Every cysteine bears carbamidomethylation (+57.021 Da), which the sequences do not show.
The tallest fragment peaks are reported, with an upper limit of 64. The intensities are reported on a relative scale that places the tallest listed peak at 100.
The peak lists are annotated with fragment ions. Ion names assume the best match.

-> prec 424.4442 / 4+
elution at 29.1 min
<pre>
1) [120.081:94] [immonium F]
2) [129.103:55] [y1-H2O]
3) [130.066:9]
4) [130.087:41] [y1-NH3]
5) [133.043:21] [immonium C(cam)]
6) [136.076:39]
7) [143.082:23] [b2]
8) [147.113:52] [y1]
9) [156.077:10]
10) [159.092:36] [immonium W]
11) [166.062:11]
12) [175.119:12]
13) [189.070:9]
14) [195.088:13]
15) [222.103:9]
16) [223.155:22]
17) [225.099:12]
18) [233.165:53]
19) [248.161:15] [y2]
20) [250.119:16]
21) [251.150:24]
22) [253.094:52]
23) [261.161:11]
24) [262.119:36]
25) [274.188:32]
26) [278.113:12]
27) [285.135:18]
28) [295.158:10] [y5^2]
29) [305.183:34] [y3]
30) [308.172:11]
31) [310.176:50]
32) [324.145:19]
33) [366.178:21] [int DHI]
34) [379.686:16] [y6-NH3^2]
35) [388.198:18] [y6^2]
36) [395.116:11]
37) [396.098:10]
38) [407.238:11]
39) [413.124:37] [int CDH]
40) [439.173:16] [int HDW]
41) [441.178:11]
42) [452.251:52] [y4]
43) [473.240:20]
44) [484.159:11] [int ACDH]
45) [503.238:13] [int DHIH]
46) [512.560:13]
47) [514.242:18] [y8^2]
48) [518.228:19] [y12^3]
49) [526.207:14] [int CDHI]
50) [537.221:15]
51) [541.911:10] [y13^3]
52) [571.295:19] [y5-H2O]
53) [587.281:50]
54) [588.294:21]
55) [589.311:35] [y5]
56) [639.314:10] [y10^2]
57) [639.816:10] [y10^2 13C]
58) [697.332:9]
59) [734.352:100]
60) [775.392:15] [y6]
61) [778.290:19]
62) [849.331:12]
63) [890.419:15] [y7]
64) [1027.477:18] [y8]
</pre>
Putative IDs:
1) AACDHIHDWHFGTK (secure)
Modified residues: only the fixed ones
Molecular formula: C75H103N23O21S
Bonds covered: 11 of 13
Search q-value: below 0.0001
Precursor neutral mass: 1693.748 Da
Order not shown by the fragments: C3-D4, H5-I6

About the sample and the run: Digested with trypsin. Fragmented by HCD.